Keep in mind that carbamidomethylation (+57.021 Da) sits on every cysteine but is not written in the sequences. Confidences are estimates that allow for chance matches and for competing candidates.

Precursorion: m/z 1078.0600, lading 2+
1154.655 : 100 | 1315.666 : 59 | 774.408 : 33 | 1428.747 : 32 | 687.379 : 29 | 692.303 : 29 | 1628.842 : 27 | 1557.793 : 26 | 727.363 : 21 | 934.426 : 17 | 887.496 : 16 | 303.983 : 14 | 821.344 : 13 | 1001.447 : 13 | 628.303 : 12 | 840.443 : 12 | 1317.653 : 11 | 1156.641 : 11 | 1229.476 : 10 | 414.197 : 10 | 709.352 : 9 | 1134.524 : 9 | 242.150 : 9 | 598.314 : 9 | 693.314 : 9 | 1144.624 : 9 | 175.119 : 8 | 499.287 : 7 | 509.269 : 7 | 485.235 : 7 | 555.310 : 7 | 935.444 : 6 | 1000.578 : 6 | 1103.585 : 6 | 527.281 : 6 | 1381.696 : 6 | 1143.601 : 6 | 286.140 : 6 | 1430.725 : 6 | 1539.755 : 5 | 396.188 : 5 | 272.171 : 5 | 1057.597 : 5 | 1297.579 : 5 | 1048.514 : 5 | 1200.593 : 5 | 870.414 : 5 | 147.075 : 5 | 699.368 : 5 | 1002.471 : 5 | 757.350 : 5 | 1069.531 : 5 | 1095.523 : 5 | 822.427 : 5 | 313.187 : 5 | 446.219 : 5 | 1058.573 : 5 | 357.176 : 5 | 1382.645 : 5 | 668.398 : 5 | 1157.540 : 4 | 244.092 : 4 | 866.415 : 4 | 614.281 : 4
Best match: not identified

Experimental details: This one is from Bos taurus. Sample details: material: hypothalamic arcuate nucleus. Enzyme: trypsin. The fragmentation method was HCD, and the measurements were made on Q Exactive HF.